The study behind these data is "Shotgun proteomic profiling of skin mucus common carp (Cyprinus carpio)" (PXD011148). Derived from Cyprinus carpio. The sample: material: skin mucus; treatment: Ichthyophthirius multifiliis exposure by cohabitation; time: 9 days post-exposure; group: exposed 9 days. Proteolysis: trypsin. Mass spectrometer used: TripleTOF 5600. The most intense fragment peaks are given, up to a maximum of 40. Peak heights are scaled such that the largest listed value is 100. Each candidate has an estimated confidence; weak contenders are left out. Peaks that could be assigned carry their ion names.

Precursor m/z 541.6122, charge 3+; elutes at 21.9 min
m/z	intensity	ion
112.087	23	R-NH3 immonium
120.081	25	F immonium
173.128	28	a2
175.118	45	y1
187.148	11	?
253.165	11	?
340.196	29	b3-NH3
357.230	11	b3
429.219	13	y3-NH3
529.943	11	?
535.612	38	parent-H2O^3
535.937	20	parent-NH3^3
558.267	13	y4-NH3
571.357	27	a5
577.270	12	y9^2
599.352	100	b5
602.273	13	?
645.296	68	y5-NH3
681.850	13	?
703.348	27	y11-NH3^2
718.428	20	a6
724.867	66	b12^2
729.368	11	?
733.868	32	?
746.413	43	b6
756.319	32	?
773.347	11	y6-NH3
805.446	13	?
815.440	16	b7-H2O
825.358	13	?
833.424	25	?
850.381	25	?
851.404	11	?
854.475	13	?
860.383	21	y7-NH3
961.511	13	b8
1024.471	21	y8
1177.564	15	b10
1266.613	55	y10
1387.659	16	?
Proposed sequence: SIRLEFSQSERDR
Confidence: very strong, 99%
Also possible: none close
PTMs: none
Molecular formula: C67H111N23O24
Precursor mass error: -1.5 ppm
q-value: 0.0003
Residues the ladder does not order: S1-R3, S7-Q8, S9-E10, R11-D12